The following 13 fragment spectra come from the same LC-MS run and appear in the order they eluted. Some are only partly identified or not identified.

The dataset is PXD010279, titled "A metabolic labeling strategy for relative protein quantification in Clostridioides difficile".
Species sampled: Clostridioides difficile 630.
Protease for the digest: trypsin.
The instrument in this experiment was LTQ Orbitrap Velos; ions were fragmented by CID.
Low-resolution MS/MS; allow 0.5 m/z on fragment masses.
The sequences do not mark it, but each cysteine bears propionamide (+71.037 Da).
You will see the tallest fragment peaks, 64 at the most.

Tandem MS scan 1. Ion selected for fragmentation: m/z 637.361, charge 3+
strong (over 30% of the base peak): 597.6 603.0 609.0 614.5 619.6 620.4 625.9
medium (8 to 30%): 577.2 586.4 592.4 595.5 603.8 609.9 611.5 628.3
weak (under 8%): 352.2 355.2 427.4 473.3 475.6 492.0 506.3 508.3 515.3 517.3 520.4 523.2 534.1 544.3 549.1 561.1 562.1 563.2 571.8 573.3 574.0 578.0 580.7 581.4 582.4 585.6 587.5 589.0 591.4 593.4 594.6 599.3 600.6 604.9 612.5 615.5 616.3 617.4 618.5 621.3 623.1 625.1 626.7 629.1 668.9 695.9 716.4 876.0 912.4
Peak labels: none made
Best hit: unknown
Precursor neutral mass: 1909.061 Da

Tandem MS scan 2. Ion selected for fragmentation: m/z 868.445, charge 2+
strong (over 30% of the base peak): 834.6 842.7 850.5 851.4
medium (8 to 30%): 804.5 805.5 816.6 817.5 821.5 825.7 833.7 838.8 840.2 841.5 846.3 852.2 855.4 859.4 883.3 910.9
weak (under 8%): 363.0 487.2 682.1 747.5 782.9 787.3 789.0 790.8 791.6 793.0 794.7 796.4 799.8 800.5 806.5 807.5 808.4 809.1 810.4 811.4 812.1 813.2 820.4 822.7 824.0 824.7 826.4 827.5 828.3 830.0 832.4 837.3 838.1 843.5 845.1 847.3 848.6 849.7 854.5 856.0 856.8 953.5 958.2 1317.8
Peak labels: none made
Best hit: none found
Precursor neutral mass: 1734.875 Da

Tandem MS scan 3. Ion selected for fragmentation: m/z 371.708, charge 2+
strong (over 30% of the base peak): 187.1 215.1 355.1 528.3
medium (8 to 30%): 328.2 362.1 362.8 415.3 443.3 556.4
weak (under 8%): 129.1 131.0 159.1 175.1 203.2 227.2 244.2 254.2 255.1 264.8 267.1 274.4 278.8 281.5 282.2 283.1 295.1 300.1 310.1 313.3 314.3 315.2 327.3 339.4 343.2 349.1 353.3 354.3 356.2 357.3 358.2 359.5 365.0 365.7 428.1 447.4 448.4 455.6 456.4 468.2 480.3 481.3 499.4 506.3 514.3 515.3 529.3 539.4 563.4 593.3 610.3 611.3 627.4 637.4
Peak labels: 358.2 = y4 | 415.3 = y5 | 528.3 = y6 | 264.8 = y6(2+) | 215.1 = b2 | 328.2 = b3 | 244.2 = y3-17 | 610.3 = y7-17 | 187.1 = a2 | 300.1 = a3 | 362.8 = prec-18(2+) | 529.3 = y6 M+1
Best hit: DVIGPGGK (70%)
Precursor neutral mass: 741.401 Da

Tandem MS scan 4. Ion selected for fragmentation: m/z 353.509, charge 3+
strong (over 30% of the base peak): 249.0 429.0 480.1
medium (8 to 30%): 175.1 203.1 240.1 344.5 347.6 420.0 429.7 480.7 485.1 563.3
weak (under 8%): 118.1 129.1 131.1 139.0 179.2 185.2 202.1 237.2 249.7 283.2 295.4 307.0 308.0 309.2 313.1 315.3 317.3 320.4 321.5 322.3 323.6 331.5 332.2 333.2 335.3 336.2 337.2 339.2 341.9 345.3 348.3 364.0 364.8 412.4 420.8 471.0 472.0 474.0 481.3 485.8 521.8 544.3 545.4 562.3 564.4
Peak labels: none made
Best hit: unknown
Precursor neutral mass: 1057.505 Da

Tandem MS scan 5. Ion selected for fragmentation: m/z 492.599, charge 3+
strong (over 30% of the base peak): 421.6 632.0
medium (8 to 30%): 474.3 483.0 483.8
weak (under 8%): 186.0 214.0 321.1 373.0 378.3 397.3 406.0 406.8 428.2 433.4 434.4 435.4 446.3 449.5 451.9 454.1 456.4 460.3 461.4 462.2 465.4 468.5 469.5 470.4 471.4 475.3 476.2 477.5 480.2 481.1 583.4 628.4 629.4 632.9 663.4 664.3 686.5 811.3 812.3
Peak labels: 632.0 = y12(2+) | 421.6 = y12(3+) | 214.0 = b2 | 460.3 = b9(2+) | 186.0 = a2
Best hit: NVPPPKGDNEAPLK (45%)
Precursor neutral mass: 1474.775 Da

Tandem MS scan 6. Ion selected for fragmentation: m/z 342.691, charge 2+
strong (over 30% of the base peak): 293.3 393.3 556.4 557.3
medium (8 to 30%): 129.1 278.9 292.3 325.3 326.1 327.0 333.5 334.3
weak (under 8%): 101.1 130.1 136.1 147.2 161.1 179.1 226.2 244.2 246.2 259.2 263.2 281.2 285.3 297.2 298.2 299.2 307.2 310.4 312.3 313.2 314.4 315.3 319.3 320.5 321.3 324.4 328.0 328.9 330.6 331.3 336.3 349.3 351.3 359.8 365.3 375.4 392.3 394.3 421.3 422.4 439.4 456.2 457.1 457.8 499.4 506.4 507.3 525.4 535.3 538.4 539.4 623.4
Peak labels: none made
Best hit: no confident match
Precursor neutral mass: 683.367 Da

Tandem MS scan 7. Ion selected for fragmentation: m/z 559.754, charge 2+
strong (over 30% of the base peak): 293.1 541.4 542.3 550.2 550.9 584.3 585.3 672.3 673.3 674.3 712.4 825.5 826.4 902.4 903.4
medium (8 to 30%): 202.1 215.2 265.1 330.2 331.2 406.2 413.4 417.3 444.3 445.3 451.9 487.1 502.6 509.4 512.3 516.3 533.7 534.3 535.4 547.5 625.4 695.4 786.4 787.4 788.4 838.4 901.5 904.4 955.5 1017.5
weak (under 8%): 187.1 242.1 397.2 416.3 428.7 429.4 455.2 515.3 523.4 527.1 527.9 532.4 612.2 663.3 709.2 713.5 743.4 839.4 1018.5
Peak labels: 397.2 = y3 | 512.3 = y4 | 625.4 = y5 | 712.4 = y6 | 826.4 = y7 | 955.5 = y8 | 293.1 = b2 | 695.4 = y6-17 | 265.1 = a2 | 550.9 = prec-18(2+) | 713.5 = y6 M+1
Best hit: YENSIDSYK (90%)
PTMs: none
Theoretical neutral mass: 1117.4928 Da
Protein: Glycosyltransferase (CD630_02400, Q18CX6)
Precursor neutral mass: 1117.493 Da
Order not shown by the fragments: S7-K9

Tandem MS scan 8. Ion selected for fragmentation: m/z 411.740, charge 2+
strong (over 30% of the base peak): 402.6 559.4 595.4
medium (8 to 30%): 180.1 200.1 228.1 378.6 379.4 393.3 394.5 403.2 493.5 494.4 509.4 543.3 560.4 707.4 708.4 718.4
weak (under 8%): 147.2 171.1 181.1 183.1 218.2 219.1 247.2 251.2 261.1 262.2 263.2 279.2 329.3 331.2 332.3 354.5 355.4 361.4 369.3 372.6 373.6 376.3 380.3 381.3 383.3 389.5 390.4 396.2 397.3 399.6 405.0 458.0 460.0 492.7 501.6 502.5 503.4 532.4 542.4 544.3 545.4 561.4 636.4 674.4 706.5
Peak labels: 147.2 = y1 | 218.2 = y2 | 381.3 = y3 | 595.4 = y5 | 228.1 = b2 | 329.3 = b3 | 200.1 = a2 or y2-18 | 402.6 = prec-18(2+)
Best hit: NLTLYAK (85%)
PTMs: none
Theoretical neutral mass: 821.4647 Da
Protein: Class III stress response-related ATPase, AAA+ superfamily (clpC, Q18CA9)
Precursor neutral mass: 821.465 Da
Order not shown by the fragments: N1-L2

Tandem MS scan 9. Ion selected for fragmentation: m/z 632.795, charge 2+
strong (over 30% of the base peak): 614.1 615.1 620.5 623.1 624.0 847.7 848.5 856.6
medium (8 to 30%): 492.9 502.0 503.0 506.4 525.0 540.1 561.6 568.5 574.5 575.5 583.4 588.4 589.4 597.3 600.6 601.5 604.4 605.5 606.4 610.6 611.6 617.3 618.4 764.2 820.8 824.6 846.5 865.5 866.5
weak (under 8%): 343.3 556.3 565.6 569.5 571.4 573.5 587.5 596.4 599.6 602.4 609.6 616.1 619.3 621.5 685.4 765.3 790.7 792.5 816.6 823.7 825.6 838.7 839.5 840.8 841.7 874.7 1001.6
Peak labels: none made
Best hit: no reliable match
Precursor neutral mass: 1263.575 Da

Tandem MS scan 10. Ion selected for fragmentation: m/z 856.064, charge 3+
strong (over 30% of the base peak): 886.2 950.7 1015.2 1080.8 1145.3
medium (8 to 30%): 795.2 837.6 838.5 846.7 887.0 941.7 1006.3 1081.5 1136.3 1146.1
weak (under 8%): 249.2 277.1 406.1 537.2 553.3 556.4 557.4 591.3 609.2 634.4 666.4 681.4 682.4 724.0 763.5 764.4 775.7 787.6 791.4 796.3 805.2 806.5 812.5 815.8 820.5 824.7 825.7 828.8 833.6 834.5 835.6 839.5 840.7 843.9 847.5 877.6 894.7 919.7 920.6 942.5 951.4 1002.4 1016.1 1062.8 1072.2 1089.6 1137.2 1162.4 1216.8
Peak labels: none made
Best hit: unassigned
Precursor neutral mass: 2565.170 Da

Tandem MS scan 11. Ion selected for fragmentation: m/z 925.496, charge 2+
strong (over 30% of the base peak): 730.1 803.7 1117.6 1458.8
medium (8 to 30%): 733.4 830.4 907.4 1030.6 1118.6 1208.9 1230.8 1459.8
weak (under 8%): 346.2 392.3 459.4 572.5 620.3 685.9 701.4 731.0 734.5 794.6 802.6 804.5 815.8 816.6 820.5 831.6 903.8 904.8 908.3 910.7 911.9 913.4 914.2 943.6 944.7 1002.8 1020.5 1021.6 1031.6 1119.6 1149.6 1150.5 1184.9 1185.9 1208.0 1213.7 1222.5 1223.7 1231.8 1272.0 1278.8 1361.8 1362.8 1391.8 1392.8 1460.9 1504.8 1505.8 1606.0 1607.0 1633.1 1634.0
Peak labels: 346.2 = y3 | 459.4 = y4 | 572.5 = y5 | 701.4 = y6 | 830.4 = y7 | 943.6 = y8 | 1030.6 = y9 | 1117.6 = y10 | 1230.8 = y11 | 1361.8 = y12 | 1458.8 = y13 | 730.1 = y13(2+) | 1606.0 = y14 | 803.7 = y14(2+) | 392.3 = b3 | 620.3 = b5 | 733.4 = b6 | 820.5 = b7 | 907.4 = b8 | 1020.5 = b9 | 1149.6 = b10 | 1391.8 = b12 | 1504.8 = b13 | 1213.7 = y11-17 | 734.5 = b6 M+1 | 831.6 = y7 M+1 | 908.3 = b8 M+1 | 944.7 = y8 M+1 | 1031.6 = y9 M+1 | 1118.6 = y10 M+1 | 1231.8 = y11 M+1 | 1362.8 = y12 M+1 | 1392.8 = b12 M+1 | 1459.8 = y13 M+1 | 1505.8 = b13 M+1 | 1607.0 = y14 M+1
Best hit: IMFPMISSLEELLQAK (99%)
PTMs: none
Theoretical neutral mass: 1848.9729 Da
Protein: Phosphoenolpyruvate-protein phosphotransferase (ptsI, Q183J1)
Precursor neutral mass: 1848.977 Da
Order not shown by the fragments: I1-M2, Q14-K16

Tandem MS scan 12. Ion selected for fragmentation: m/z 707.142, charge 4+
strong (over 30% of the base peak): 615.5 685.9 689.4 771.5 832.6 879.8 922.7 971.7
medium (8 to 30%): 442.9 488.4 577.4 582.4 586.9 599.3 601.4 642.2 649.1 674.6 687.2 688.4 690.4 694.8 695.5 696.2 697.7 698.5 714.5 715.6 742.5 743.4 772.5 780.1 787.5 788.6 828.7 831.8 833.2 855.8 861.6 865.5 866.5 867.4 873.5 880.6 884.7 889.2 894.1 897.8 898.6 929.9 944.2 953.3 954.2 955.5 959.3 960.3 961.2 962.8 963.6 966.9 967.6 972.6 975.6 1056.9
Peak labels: 488.4 = y4 | 601.4 = y5 | 714.5 = y6 | 771.5 = y7 | 884.7 = y8 | 879.8 = y16(2+) | 599.3 = b6 | 955.5 = b9 | 971.7 = b18(2+) | 715.6 = y6 M+1 | 772.5 = y7 M+1
Best hit: LNSNAVPMQLPIGKEDSFIGIIDLLK (90%)
PTMs: none
Theoretical neutral mass: 2824.5409 Da
Protein: Elongation factor G (fusA, Q18CF4)
Precursor neutral mass: 2824.539 Da
Order not shown by the fragments: L1-V6, P7-Q9, P11-F18, D23-K26

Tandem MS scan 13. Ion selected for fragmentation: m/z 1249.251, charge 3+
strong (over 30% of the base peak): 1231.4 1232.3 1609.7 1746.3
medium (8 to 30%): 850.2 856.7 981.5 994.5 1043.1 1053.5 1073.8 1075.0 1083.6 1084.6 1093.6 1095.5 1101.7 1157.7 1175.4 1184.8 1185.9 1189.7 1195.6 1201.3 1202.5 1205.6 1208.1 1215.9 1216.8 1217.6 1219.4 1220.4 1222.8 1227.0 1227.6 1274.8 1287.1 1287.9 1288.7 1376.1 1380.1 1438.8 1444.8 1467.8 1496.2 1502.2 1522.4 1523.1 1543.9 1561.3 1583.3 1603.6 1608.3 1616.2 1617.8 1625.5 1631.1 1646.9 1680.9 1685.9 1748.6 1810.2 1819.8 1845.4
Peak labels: none made
Best hit: no confident match
Precursor neutral mass: 3744.731 Da